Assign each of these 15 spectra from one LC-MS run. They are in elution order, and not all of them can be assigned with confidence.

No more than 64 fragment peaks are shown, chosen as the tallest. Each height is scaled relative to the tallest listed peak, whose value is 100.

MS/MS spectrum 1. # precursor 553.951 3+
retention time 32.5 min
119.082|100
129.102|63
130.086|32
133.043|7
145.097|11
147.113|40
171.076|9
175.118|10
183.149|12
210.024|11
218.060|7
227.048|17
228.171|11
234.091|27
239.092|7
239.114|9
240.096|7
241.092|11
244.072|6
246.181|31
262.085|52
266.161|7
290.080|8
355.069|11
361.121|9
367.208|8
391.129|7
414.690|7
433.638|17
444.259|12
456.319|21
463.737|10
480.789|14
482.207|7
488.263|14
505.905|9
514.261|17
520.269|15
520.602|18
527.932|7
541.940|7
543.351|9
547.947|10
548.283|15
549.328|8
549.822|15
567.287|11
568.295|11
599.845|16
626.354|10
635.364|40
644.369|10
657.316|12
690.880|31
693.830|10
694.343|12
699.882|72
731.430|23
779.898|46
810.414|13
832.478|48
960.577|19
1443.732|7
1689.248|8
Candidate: TC[+57.0215]EATHKTSTSPIVK
Confidence in the match: very high
Alternatives: -
Order not fixed by the main ion series: S9-T10, P12-I13
Peak identities:
y1	147.113
y2	246.181
y4	456.319
y5	543.351
y7	731.430
y8	832.478
y9	960.577
y9++	480.789
y10++	549.328
y11++	599.845
y12++	635.364
y13++	699.882
y14++	779.898
y14+++	520.269
b2	262.085
b3	391.129
b7++	414.690
y1-H2O	129.102
y1-NH3	130.086
y2-H2O	228.171
y12-H2O++	626.354
y13-H2O++	690.880
b2-H2O	244.072
a2	234.091
parent-H2O+++	547.947
parent-NH3+++	548.283
TH internal	239.114
HK internal	266.161
C[+57.0215]E internal	290.080
C[+57.0215]EA internal	361.121
THK internal	367.208
imm C(cam)	133.043
y14+++ isotope	520.602

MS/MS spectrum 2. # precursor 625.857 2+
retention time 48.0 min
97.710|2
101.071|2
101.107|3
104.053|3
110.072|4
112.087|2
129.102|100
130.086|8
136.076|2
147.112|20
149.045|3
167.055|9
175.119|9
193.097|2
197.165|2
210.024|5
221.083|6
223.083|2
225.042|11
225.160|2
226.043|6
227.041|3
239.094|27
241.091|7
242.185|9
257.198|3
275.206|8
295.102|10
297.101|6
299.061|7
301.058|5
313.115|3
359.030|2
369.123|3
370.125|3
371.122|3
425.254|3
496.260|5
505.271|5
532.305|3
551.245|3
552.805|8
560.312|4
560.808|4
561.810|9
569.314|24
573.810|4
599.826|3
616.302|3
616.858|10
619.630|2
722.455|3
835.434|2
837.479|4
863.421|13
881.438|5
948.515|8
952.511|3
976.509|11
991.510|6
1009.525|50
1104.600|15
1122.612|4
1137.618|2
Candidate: LKGDDLQAIKK and a sodium ion in place of a proton (+21.982 Da), position not fixed by the fragments
Confidence in the match: high
Alternatives: -
Peak identities:
y1	147.112
y2	275.206
y7	837.479
y8	952.511
y9	1009.525
y9++	505.271
y10	1137.618
y10++	569.314
b2	242.185
b5	551.245
b8	863.421
b9	976.509
b10	1104.600
b10++	552.805
y1-H2O	129.102
y1-NH3	130.086
y2-H2O	257.198
y9-H2O	991.510
y9-H2O++	496.260
y10-H2O++	560.312
y10-NH3++	560.808
b2-NH3	225.160
a9	948.515
parent-H2O++	616.858
imm Q	101.071
imm K	101.107

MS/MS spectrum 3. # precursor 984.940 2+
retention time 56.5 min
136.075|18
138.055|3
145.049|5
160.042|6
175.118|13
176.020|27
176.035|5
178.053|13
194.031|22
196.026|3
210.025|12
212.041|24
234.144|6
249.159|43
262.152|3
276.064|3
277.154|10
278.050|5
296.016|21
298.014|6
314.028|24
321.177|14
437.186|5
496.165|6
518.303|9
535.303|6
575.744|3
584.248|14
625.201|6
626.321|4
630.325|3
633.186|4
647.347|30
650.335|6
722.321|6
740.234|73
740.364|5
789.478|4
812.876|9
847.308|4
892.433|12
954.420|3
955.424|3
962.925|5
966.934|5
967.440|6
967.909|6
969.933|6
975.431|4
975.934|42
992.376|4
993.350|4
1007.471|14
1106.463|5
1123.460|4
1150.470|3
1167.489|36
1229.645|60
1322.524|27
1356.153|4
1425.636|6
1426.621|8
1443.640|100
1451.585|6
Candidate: SAGEEEDGPVLTDEQKSR with a sodium ion in place of a proton (+21.982 Da); the site is not settled
Confidence in the match: low
Alternatives: -
Peak identities:
y1	175.118
y2	262.152
y4	518.303
y5	647.347
y11	1229.645
b5	496.165
b6	625.201
b7	740.234
b11	1106.463
b13	1322.524
b14	1451.585
y5-NH3	630.325
parent-H2O++	975.934

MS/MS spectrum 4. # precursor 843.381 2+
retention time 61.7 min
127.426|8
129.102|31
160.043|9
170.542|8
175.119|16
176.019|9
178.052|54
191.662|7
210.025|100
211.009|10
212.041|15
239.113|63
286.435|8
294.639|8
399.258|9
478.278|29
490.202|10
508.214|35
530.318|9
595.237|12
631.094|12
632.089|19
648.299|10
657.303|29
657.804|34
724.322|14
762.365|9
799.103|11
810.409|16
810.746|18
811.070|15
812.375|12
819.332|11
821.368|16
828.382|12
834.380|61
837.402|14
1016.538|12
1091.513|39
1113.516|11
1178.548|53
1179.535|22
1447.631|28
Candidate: HTGPN[+0.9840]SPDTANDGFVR
Confidence in the match: moderate
Alternatives: -
Peak identities:
y1	175.119
y4	478.278
y10	1091.513
y11	1178.548
y14	1447.631
y14++	724.322
b2	239.113
b5	508.214
b6	595.237
b10++	490.202
parent-H2O++	834.380

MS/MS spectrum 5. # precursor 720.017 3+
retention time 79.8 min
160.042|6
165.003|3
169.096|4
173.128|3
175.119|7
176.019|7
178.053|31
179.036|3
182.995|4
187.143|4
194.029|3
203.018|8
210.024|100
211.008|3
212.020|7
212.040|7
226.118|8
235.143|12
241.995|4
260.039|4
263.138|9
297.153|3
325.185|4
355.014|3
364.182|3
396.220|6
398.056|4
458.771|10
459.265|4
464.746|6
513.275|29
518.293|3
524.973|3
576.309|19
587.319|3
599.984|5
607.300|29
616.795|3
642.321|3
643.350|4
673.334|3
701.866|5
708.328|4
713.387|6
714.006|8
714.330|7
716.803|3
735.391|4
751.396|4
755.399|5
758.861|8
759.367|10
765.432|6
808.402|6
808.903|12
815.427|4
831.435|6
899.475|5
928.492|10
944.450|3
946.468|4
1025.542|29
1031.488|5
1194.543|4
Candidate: SIREVQC[+57.0215]ASYNNKPFMGR selected as M+1
Confidence in the match: high
Alternatives: -
Order not fixed by the main ion series: S1-Q6, C7-A8, P14-G17
Peak identities:
y1	175.119
y5	607.300
y6	735.391
b6	713.387
b8	944.450
b9	1031.488
b10	1194.543
a2	173.128
parent-NH3+++	714.006

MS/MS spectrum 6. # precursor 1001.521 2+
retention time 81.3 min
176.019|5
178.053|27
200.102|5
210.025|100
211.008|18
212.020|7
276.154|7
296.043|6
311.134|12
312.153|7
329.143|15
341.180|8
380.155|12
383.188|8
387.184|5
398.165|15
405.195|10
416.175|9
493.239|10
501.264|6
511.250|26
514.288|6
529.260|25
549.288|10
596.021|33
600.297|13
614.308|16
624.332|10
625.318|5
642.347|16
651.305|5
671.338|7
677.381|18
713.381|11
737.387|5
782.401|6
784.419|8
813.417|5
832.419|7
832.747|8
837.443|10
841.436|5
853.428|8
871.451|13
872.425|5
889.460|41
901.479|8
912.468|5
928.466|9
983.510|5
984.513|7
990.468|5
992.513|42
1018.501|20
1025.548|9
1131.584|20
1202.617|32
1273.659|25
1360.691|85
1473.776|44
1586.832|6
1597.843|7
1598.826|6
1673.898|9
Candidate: unknown

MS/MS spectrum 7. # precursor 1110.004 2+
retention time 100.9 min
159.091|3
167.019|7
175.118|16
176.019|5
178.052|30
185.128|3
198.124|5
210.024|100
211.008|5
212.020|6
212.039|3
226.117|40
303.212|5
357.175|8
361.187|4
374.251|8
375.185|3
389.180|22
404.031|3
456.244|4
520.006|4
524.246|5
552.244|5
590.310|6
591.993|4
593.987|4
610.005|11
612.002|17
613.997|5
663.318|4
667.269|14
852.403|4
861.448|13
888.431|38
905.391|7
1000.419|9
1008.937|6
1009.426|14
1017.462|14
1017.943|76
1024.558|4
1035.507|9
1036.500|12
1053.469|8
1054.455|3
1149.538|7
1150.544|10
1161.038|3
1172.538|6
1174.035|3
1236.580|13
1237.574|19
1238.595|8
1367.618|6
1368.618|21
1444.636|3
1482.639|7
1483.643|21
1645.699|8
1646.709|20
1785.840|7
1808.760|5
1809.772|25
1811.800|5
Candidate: IAPQYYDMSN[+0.9840]FPQC[+57.0215]EAKR
Confidence in the match: high
Alternatives: -
Order not fixed by the main ion series: P3-Q4, P12-Q13, C14-E15
Peak identities:
y1	175.118
y2	303.212
y3	374.251
y5	663.318
y7	888.431
y8	1035.507
y9	1150.544
y10	1237.574
y11	1368.618
y12	1483.643
y13	1646.709
y14	1809.772
y14++	905.391
y16++	1017.943
y17++	1053.469
b2	185.128
y16-H2O++	1008.937
y16-NH3++	1009.426

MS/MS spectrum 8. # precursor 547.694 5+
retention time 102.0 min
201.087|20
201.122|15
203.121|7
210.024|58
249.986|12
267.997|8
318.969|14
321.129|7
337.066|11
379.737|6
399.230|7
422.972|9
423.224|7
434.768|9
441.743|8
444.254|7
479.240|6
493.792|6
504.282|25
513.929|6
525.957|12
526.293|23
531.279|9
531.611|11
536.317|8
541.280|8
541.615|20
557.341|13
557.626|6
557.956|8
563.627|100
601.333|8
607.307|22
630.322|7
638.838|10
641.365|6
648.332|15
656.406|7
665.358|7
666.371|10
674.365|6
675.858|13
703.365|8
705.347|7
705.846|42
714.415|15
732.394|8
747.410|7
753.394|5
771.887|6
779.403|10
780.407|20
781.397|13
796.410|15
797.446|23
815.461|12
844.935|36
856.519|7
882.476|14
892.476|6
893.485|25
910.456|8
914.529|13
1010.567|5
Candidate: KFDLPLTVMPSVEHEKPARPEGQK selected as M+1
Confidence in the match: high
Alternatives: -
Order not fixed by the main ion series: K1-L4, S11-V12, H14-E15, P17-K24
Peak identities:
y8	882.476
y8++	441.743
y9	1010.567
y11++	638.838
y12++	703.365
y14++	796.410
y14+++	531.279
y15++	844.935
y15+++	563.627
y16++	910.456
y16+++	607.307
b4	504.282
b5	601.333
b6	714.415
b7	815.461
b8	914.529
y11-NH3++	630.322
b7-H2O	797.446
b7-H2O++	399.230
y14+++ isotope	531.611

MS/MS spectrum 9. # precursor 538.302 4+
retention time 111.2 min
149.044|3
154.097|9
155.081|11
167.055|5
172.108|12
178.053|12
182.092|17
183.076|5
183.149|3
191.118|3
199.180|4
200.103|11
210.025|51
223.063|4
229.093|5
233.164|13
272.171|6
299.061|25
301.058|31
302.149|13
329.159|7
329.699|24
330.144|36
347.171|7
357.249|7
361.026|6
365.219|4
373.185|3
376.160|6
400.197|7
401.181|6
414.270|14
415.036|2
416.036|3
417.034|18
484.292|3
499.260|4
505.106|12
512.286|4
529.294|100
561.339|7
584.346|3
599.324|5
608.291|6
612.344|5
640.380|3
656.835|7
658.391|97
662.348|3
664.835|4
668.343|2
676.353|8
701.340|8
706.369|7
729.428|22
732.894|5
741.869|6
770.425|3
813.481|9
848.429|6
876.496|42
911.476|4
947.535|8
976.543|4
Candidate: unidentified

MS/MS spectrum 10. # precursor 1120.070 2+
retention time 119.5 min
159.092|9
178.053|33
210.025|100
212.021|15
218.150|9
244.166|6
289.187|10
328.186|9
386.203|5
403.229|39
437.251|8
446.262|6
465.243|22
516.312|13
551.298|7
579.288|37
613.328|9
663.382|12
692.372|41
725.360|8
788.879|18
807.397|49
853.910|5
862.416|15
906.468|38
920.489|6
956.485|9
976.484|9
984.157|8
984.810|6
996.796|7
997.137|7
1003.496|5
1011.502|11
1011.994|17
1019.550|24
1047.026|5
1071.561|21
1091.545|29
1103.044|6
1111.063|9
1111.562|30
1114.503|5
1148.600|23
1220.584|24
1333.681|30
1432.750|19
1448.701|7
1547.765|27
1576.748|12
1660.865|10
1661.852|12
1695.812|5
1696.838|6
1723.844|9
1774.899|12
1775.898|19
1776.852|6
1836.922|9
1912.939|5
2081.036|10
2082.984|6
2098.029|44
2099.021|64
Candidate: MEC[+57.0215]TAC[+57.0215]IIIKLENFIQQK
Confidence in the match: moderate
Alternatives: -
Peak identities:
y3	403.229
y4	516.312
y5	663.382
y7	906.468
y8	1019.550
b10	1220.584
b11	1333.681
b13	1576.748
b13++	788.879
b14++	862.416
b15	1836.922
b17++	1047.026
y3-NH3	386.203
b14-NH3++	853.910
parent-H2O++	1111.063
parent-NH3++	1111.562

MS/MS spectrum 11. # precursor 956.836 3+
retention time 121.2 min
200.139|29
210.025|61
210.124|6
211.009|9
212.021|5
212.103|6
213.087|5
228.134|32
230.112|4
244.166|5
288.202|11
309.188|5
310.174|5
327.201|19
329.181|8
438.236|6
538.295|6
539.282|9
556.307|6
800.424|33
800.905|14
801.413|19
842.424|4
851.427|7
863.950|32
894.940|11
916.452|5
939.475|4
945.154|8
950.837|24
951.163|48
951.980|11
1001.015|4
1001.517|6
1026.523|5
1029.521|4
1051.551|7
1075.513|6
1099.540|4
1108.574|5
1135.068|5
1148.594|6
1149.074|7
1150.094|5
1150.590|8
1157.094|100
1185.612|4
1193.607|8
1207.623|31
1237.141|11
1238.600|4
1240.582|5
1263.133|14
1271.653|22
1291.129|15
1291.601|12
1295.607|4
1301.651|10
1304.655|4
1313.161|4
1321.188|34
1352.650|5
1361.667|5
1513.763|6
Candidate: QVVQTPNTVLSTPFRTPSN[+0.9840]GAEGLTPR
Confidence in the match: high
Alternatives: -
Order not fixed by the main ion series: Q1-V2, V9-L10, P13-T16, P17-N19, G20-R27
Peak identities:
y8	800.424
y11	1099.540
y15++	800.905
y16++	851.427
y17++	894.940
y19++	1001.015
y20++	1051.551
y21++	1108.574
y22++	1157.094
y23++	1207.623
y24++	1271.653
y25++	1321.188
b2	228.134
b3	327.201
b5	556.307
y16-H2O++	842.424
y22-NH3++	1148.594
y24-NH3++	1263.133
b2-H2O	210.124
b3-H2O	309.188
b3-NH3	310.174
b4-NH3	438.236
b5-H2O	538.295
b5-NH3	539.282
b11-NH3	1150.590
b19-NH3++	1026.523
a2	200.139
parent-H2O+++	950.837
parent-NH3+++	951.163
PN internal	212.103
QT internal	230.112
VQT internal	329.181
y15++ isotope	801.413
y19++ isotope	1001.517

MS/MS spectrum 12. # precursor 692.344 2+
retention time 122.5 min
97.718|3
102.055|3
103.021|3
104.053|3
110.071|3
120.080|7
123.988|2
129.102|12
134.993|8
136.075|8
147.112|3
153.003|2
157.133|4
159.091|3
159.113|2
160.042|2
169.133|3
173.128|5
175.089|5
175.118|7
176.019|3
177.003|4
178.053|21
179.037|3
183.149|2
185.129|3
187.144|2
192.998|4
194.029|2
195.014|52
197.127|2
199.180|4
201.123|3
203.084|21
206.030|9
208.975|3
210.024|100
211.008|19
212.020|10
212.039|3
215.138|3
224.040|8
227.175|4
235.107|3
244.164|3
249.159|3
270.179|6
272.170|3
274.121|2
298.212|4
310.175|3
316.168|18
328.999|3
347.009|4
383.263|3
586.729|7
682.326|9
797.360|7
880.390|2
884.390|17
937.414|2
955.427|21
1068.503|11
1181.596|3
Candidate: MALLASN[+0.9840]SC[+57.0215]FIR
Confidence in the match: very high
Alternatives: -
Order not fixed by the main ion series: M1-A2, S8-I11
Peak identities:
y1	175.118
y5	682.326
y6	797.360
y7	884.390
y8	955.427
y9	1068.503
y10	1181.596
b2	203.084
b3	316.168
y8-H2O	937.414
a2	175.089
ALL internal	298.212
imm M	104.053
imm F	120.080

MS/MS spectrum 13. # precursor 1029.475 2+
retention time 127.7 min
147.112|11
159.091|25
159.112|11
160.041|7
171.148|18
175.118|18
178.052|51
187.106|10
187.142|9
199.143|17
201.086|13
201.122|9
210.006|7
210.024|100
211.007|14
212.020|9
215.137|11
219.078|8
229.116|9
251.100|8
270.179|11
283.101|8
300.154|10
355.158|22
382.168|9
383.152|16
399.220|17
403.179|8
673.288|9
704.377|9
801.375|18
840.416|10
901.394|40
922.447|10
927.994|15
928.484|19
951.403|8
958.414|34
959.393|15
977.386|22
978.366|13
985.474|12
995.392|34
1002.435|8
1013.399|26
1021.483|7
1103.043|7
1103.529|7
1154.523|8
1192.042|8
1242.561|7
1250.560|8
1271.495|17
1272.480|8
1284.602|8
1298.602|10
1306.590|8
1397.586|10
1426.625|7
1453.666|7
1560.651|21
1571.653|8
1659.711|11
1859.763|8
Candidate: VVAEVYDQERFDN[+0.9840]SDLSA
Confidence in the match: low
Alternatives: VVAEVYDQ[+0.9840]ERFDNSDLSA (very low)
Peak identities under the best match:
y12	1397.586
y13	1560.651
y14	1659.711
y16	1859.763
b2	199.143
b3	270.179
b4	399.220
a2	171.148

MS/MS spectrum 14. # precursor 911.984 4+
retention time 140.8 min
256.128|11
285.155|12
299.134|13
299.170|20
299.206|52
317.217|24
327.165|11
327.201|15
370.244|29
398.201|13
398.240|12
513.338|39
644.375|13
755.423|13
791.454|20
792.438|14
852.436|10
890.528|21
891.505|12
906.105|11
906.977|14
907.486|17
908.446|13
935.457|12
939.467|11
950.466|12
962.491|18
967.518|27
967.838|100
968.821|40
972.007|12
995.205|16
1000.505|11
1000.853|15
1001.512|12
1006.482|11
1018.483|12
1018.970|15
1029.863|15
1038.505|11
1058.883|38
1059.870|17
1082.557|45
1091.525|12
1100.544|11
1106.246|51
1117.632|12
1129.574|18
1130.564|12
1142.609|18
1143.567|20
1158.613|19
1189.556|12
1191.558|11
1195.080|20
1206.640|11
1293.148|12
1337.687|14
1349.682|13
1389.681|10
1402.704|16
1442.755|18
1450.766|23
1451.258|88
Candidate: GIGVAASSVPMNFKDLIETKAEEHN[+0.9840]IVFMPVIGK selected as M+2
Confidence in the match: low
Alternatives: GIGVAASSVPMNFKDLIETKAEEHNIVFMPVIGK selected as M+3 (very low); GIGVAASSVPMN[+0.9840]FKDLIETKAEEHNIVFMPVIGK selected as M+2 (very low)
Peak identities under the best match:
y3	317.217
y5	513.338
y6	644.375
y7	791.454
y8	890.528
y16++	907.486
y17++	972.007
y20++	1142.609
y21++	1206.640
y24++	1402.704
y25++	1451.258
y25+++	967.838
y26+++	1000.853
y27+++	1029.863
y28+++	1058.883
y29+++	1082.557
y30+++	1106.246
b4	327.201
b5	398.240
b28+++	1000.505
y3-H2O	299.206
y25-NH3++	1442.755
a5	370.244
parent-H2O++++	906.977
GVAA internal	299.170

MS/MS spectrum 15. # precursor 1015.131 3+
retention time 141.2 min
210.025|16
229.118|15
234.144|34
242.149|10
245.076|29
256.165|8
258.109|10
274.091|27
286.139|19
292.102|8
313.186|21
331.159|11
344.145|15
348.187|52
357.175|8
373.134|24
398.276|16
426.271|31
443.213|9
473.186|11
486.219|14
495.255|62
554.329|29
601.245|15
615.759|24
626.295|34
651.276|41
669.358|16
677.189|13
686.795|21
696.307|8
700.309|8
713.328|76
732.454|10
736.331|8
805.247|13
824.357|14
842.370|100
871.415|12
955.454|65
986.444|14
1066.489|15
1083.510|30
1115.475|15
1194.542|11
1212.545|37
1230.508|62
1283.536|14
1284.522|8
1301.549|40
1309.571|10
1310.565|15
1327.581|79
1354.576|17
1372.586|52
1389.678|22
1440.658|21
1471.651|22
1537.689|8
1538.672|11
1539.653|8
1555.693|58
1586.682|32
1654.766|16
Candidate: AALGLQDSDDEDAAVDIDEQIESM[+15.9949]FNSK selected as M+1
Confidence in the match: high
Alternatives: -
Order not fixed by the main ion series: A1-L3, S8-D9, I17-M24, S27-K28
Peak identities:
y2	234.144
y3	348.187
y4	495.255
b3	256.165
b4	313.186
b5	426.271
b6	554.329
b7	669.358
b9	871.415
b10	986.444
b11	1115.475
b12	1230.508
b13	1301.549
b14	1372.586
b15	1471.651
b16	1586.682
y3-NH3	331.159
b13-H2O	1283.536
b13-NH3	1284.522
b14-H2O	1354.576
a5	398.276
ALG internal	242.149
DAA internal	258.109
AVD internal	286.139
DID internal	344.145
LQD internal	357.175
DEQ internal	373.134
VDID internal	443.213
DIDE internal	473.186
IDEQ internal	486.219

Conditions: The study's record names Homo sapiens and Mus musculus. The peptides result from digestion with trypsin. Mass spectrometer used: Q Exactive.